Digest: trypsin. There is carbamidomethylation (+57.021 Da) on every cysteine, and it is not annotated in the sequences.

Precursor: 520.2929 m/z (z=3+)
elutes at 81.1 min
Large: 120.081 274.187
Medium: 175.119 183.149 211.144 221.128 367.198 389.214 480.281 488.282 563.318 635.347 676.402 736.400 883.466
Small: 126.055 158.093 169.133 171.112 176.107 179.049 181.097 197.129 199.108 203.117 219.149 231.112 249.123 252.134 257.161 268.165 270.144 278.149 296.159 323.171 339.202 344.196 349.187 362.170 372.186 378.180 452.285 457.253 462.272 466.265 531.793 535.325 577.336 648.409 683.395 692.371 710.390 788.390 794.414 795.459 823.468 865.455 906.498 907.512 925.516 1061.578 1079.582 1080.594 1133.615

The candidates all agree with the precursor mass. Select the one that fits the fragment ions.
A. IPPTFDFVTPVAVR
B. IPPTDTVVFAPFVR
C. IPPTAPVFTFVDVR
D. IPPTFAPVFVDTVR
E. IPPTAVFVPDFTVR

It is C, IPPTAPVFTFVDVR. The counts of b and y ions that match are 3 for A, 5 for B, 13 for C, 5 for D and 5 for E.

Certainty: 0.99
Assigned peaks: {"175.119": "y1+ +R", "274.187": "y2+ +V", "389.214": "y3+ +D", "488.282": "y4+ +V", "635.347": "y5+ +F", "736.400": "y6+ +T", "883.466": "y7+ +F", "1079.582": "y9+ +PV", "211.144": "b2+ +IP", "480.281": "b5+ +PTA", "577.336": "b6+ +P", "676.402": "b7+ +V", "823.468": "b8+ +F", "158.093": "y1-NH3+", "257.161": "y2-NH3+", "372.186": "y3-NH3+", "865.455": "y7-H2O+", "1061.578": "y9-H2O+", "462.272": "b5-H2O+", "906.498": "b9-H2O+", "183.149": "a2+", "452.285": "a5+", "648.409": "a7+", "169.133": "int PV-CO", "171.112": "int PT-CO", "181.097": "int PT-H2O", "197.129": "int PV", "199.108": "int PT", "221.128": "int FT-CO", "231.112": "int FT-H2O", "249.123": "int FT", "252.134": "int PTA-H2O", "268.165": "int APV", "270.144": "int PTA", "278.149": "int PPT-H2O", "296.159": "int PPT", "344.196": "int PVF", "362.170": "int FVD", "367.198": "int PPTA", "466.265": "int PTAPV", "563.318": "int PPTAPV", "120.081": "imm F"}